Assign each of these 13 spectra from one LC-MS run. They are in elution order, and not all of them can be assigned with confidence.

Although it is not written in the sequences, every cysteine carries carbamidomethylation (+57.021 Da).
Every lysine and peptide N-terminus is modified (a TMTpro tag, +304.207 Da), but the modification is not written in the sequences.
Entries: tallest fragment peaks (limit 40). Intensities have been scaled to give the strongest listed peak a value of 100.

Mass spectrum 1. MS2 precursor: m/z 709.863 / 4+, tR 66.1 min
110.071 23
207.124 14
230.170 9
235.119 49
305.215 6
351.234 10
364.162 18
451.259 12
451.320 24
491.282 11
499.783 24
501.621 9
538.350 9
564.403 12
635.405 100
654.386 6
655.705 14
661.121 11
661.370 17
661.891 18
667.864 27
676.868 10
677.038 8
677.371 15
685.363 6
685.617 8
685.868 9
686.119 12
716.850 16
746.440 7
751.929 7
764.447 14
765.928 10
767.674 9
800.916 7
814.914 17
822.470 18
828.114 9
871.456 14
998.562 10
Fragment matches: 635.405 -> y3, 451.320 -> y1, 499.783 -> y6(2+), 110.071 -> H immonium, 364.162 -> int PHE, 764.447 -> y4, 451.259 -> y5(2+), 998.562 -> y6, 538.350 -> y2, 746.440 -> y4-H2O, 305.215 -> cleaved tag, 654.386 -> y9(2+)
Possible identities:
1. ANSKS(ph)EGS(ph)PVLPHEPSK (low)
2. ANS(ph)KSEGS(ph)PVLPHEPSK (very low)
3. ANS(ph)KS(ph)EGSPVLPHEPSK (very low)
From protein: Traf2 and NCK-interacting protein kinase (Tnik, P83510)
Protein positions: 733-749
Organism: Mus musculus
Neutral mass: 2835.423 Da

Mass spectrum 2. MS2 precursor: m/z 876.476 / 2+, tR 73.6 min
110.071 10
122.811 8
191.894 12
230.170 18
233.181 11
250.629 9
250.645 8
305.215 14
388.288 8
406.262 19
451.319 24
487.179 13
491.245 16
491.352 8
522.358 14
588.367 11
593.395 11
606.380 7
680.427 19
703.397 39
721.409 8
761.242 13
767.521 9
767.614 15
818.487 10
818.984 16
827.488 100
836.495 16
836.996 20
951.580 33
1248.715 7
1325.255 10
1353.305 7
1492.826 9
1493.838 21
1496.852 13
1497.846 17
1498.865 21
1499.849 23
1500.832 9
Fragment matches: 827.488 -> precursor-H3PO4(2+), 703.397 -> b4-H3PO4, 951.580 -> y7, 451.319 -> y1, 406.262 -> b1, 680.427 -> y4, 522.358 -> y2, 305.215 -> cleaved tag, 593.395 -> y3, 588.367 -> b3-H3PO4, 491.352 -> a2, 1248.715 -> y10-H3PO4
Possible identities:
1. TIS(ph)DGTISAAK (low)
2. TISDGT(ph)ISAAK (low)
From protein: Formin-binding protein 1-like (Fnbp1l, Q8K012)
Protein positions: 293-303
Organism: Mus musculus
Neutral mass: 1750.937 Da

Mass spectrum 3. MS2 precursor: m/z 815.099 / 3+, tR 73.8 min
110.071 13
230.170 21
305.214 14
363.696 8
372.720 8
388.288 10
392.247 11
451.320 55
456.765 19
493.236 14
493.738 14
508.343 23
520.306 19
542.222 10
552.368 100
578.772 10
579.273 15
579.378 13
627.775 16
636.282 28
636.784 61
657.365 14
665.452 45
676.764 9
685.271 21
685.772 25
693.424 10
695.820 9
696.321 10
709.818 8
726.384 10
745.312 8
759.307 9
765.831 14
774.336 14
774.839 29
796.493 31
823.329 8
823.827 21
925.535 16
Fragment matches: 451.320 -> y1, 508.343 -> y2, 456.765 -> b6-H3PO4(2+), 305.214 -> cleaved tag, 579.378 -> y3, 693.424 -> y4, 372.720 -> b4(2+)
Possible identities:
1. RPADVS(ph)PASVSGELNAGK (fairly high)
Calculated monoisotopic mass: 2442.2765 Da
Matched intensity: 18%
Bond coverage: 5 of 17
From protein: Ubiquitin carboxyl-terminal hydrolase 8 (Usp8, Q80U87)
Protein positions: 575-592
Organism: Mus musculus
Neutral mass: 2442.275 Da

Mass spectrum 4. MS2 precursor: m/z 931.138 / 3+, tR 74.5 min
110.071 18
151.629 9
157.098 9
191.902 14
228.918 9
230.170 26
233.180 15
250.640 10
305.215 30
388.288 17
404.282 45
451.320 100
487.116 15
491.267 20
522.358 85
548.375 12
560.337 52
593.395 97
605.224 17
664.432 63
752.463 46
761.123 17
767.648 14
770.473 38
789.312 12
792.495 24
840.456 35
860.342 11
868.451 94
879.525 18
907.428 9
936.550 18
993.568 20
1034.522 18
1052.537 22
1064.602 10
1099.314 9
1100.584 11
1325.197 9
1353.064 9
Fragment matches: 451.320 -> y1, 593.395 -> y3, 868.451 -> b5, 522.358 -> y2, 664.432 -> y4, 560.337 -> b3-H3PO4, 404.282 -> b1, 770.473 -> b5-H3PO4, 840.456 -> a5, 305.215 -> cleaved tag, 792.495 -> y5, 1052.537 -> b7, 993.568 -> y7, 879.525 -> y6, 1034.522 -> b7-H2O, 605.224 -> int PSAM(ox)SD, 1064.602 -> y8
Possible identities:
1. VSS(ph)PLPSPSAM(ox)SDAANSQAAAK (fairly high)
2. VS(ph)SPLPSPSAM(ox)SDAANSQAAAK (very low)
Calculated monoisotopic mass: 2790.3756 Da
Matched intensity: 69%
Bond coverage: 11 of 21
From protein: Transcriptional repressor p66-beta (Gatad2b, Q8VHR5)
Protein positions: 333-354
Organism: Mus musculus
Neutral mass: 2790.392 Da

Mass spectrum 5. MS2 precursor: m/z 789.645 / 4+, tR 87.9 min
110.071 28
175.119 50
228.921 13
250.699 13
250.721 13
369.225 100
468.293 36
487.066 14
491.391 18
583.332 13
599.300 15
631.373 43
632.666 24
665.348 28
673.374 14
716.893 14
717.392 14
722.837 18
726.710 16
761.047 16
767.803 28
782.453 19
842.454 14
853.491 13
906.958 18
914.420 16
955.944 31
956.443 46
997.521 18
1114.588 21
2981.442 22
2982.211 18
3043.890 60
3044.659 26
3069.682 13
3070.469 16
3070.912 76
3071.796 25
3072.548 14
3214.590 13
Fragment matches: 369.225 -> y3, 175.119 -> y1, 956.443 -> b16-NH3(2+), 631.373 -> b4-H3PO4, 468.293 -> y4, 955.944 -> b16-H2O(2+), 2981.442 -> b27, 1114.588 -> y11, 782.453 -> y7, 722.837 -> b10(2+), 914.420 -> b15(2+), 853.491 -> y8
Possible identities:
1. AVSS(ph)PPTS(ph)PRPGSAATISSSASNIVPPR (low)
2. AVS(ph)SPPTS(ph)PRPGSAATISSSASNIVPPR (very low)
3. AVSS(ph)PPT(ph)SPRPGSAATISSSASNIVPPR (very low)
4. AVSS(ph)PPTSPRPGS(ph)AATISSSASNIVPPR (very low)
Neutral mass: 3154.551 Da

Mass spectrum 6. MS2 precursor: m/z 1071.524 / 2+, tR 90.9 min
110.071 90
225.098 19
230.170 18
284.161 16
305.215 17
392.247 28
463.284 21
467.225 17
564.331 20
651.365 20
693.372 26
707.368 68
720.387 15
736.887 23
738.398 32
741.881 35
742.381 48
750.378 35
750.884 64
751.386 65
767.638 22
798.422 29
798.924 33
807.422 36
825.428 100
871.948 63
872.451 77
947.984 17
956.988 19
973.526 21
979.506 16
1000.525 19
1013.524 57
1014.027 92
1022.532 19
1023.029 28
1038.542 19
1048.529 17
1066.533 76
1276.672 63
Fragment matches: 825.428 -> b6, 110.071 -> H immonium, 1066.533 -> b9, 707.368 -> b12(2+), 1276.672 -> b11, 742.381 -> b13-H3PO4(2+) iso1, 807.422 -> b6-H2O, 741.881 -> b13-H3PO4(2+), 798.924 -> b14-H3PO4(2+) iso1, 738.398 -> b5, 798.422 -> b14-H3PO4(2+), 1023.029 -> precursor-H3PO4(2+) iso1, 392.247 -> b1, 463.284 -> b2, 564.331 -> b3, 651.365 -> b4, 1022.532 -> precursor-H3PO4(2+), 956.988 -> b17-H3PO4(2+), 1038.542 -> a9, 1048.529 -> b9-H2O, 305.215 -> cleaved tag, 979.506 -> b8, 720.387 -> b5-H2O
Possible identities:
1. SATSSSPGSPLHS(ph)LETSL (low)
2. SATSSSPGSPIHS(ph)LETSL (very low)
3. SATSSSPGSPIHSLET(ph)SL (very low)
Neutral mass: 2141.033 Da

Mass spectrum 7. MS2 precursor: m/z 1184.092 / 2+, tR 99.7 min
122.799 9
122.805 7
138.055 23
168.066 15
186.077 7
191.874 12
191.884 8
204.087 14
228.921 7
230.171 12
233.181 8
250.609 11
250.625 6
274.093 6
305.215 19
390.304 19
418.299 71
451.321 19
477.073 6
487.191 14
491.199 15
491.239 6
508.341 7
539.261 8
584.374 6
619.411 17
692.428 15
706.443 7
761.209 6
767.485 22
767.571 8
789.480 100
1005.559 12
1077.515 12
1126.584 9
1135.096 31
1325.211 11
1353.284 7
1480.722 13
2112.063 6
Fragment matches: 789.480 -> y5, 418.299 -> b1, 1135.096 -> precursor-H3PO4(2+), 305.215 -> cleaved tag, 390.304 -> a1, 451.321 -> y1, 692.428 -> y4, 1480.722 -> b11-H3PO4, 1005.559 -> y7, 508.341 -> y2, 584.374 -> b3-H3PO4
Possible identities:
1. LPS(ph)ETSFTDSEPPSGK (medium)
2. LPSET(ph)SFTDSEPPSGK (very low)
3. LPSETS(ph)FTDSEPPSGK (very low)
From protein: CRK SH3-binding GNRP (Rapgef1, Q3UHC1)
Protein positions: 757-772
Organism: Mus musculus
Neutral mass: 2366.169 Da

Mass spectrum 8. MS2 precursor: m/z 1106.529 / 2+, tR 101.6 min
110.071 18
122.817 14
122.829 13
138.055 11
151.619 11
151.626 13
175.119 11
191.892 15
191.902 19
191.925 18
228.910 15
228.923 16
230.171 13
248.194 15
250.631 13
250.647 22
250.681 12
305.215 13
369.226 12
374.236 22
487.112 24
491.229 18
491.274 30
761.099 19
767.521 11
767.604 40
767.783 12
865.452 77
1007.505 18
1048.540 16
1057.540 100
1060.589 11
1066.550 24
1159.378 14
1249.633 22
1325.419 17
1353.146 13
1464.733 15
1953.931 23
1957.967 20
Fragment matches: 1057.540 -> precursor-H3PO4(2+), 865.452 -> y8, 1249.633 -> b8-H3PO4, 1007.505 -> b6-H3PO4, 1464.733 -> y13, 305.215 -> cleaved tag, 369.226 -> y3, 175.119 -> y1
Possible identities:
1. S(ph)FEVEEIEPPNSTPPR (fairly high)
Calculated monoisotopic mass: 2211.0421 Da
Matched intensity: 33%
Bond coverage: 4 of 15
From protein: Septin-9 (Septin9, Q80UG5)
Protein positions: 30-45
Organism: Mus musculus
Neutral mass: 2211.043 Da

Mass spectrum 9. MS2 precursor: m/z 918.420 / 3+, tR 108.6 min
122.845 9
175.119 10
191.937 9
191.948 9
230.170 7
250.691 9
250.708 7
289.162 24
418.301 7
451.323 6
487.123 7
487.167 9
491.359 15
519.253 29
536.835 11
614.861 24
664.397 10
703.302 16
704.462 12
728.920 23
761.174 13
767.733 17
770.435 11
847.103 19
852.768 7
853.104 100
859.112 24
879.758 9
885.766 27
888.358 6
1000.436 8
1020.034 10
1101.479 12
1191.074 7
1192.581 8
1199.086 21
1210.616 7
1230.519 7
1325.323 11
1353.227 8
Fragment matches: 519.253 -> y4, 885.766 -> precursor-H3PO4(3+), 614.861 -> b8(2+), 289.162 -> y2, 728.920 -> b10(2+), 703.302 -> y6-H3PO4, 770.435 -> b11-H3PO4(2+), 664.397 -> b9(2+), 175.119 -> y1
Possible identities:
1. WRPSIGVQVET(ph)ISDS(ph)DTENR (medium)
2. WRPSIGVQVETIS(ph)DS(ph)DTENR (very low)
3. WRPSIGVQVET(ph)IS(ph)DSDTENR (very low)
From protein: Disks large-associated protein 3 (Dlgap3, Q6PFD5)
Protein positions: 629-648
Organism: Mus musculus
Neutral mass: 2752.238 Da

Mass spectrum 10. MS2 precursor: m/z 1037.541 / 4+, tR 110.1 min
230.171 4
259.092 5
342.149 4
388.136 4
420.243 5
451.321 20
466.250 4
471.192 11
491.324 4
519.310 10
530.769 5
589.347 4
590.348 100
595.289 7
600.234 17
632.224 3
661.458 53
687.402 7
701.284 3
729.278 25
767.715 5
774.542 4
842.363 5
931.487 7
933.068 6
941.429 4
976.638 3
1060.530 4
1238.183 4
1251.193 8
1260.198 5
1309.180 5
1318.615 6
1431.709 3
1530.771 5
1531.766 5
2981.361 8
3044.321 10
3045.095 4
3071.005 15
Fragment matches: 590.348 -> b3, 661.458 -> y3, 729.278 -> int PPM(ox)EEE, 451.321 -> y1, 600.234 -> int PPM(ox)EE, 471.192 -> int PPM(ox)E, 519.310 -> b2, 931.487 -> b6, 687.402 -> b4, 1318.615 -> b9, 933.068 -> y11(2+), 1309.180 -> y18(2+), 420.243 -> b1, 1260.198 -> y18-H3PO4(2+), 1531.766 -> b11 iso1, 259.092 -> int EE, 1530.771 -> b11, 388.136 -> int EEE, 774.542 -> y4, 342.149 -> int PPM(ox), 1060.530 -> b7, 976.638 -> y6, 632.224 -> int PM(ox)EEE, 1431.709 -> b10
Possible identities:
1. DVAPPM(ox)EEEIVPGNDTTS(ph)PKETETTLPIK (medium)
2. DVAPPM(ox)EEEIVPGNDT(ph)TSPKETETTLPIK (very low)
3. DVAPPM(ox)EEEIVPGNDTT(ph)SPKETETTLPIK (very low)
From protein: Microtubule-associated protein 4 (Map4, P27546)
Protein positions: 328-356
Organism: Mus musculus
Neutral mass: 4146.135 Da

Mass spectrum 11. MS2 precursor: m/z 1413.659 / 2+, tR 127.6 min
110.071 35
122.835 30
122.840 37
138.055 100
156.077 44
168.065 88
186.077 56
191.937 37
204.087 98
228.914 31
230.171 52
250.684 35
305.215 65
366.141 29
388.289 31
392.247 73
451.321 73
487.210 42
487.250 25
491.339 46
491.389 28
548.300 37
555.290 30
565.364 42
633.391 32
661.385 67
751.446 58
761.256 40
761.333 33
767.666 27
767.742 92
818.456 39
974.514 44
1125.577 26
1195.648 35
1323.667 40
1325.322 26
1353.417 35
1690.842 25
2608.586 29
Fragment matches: 451.321 -> y1, 392.247 -> b1, 305.215 -> cleaved tag, 751.446 -> y4, 974.514 -> b7-H3PO4, 565.364 -> y3, 818.456 -> b5, 1195.648 -> y8, 1690.842 -> y13-CH4SO
Possible identities:
1. SPESLSS(ph)PAM(ox)EDLAMEWGGK (low)
2. SPESLS(ph)SPAM(ox)EDLAMEWGGK (very low)
From protein: Microtubule-associated protein 1A (Map1a, Q9QYR6)
Protein positions: 1310-1329
Organism: Mus musculus
Neutral mass: 2825.303 Da

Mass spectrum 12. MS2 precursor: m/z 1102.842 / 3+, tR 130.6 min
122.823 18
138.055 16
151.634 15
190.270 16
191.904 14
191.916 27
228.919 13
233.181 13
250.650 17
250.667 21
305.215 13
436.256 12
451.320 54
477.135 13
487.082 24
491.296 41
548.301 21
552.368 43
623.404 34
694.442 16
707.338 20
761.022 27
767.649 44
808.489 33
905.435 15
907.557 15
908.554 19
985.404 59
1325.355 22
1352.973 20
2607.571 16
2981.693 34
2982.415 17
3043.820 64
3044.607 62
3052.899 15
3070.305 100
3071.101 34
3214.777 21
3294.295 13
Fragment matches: 985.404 -> b6-H2O, 451.320 -> y1, 552.368 -> y2, 623.404 -> y3, 808.489 -> y5, 707.338 -> b4-H3PO4, 694.442 -> y4, 907.557 -> y6, 905.435 -> b6-H3PO4, 305.215 -> cleaved tag, 436.256 -> b1
Possible identities:
1. MS(ph)DSPTP(ox)CSGSSFEDTEALVNAATK (low)
2. M(ox)SDS(ph)PTPCSGSSFEDTEALVNAATK (very low)
3. M(ox)SDSPT(ph)PCSGSSFEDTEALVNAATK (very low)
Neutral mass: 3305.504 Da

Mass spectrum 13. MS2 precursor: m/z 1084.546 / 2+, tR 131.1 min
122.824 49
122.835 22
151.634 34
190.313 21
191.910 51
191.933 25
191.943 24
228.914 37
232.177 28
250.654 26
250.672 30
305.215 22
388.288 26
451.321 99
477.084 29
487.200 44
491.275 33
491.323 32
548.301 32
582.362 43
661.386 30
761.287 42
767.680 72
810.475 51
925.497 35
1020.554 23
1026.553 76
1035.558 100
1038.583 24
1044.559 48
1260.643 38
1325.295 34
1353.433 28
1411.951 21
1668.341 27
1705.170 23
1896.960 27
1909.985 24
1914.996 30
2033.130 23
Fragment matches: 1035.558 -> precursor-H3PO4(2+), 451.321 -> y1, 810.475 -> y4, 582.362 -> y2, 1260.643 -> b9-H3PO4, 925.497 -> y5, 548.301 -> b3-H3PO4, 1038.583 -> y6, 305.215 -> cleaved tag
Possible identities:
1. SSS(ph)QENLLDEVMK (low)
2. S(ph)SSQENLLDEVMK (very low)
3. SS(ph)SQENLLDEVMK (very low)
From protein: Girdin (Ccdc88a, Q5SNZ0)
Protein positions: 1702-1714
Organism: Mus musculus
Neutral mass: 2167.077 Da

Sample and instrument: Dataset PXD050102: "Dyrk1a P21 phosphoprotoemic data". The sample is from Mus musculus. Digested with trypsin. Fragment spectra were generated by HCD and measured on Orbitrap Fusion.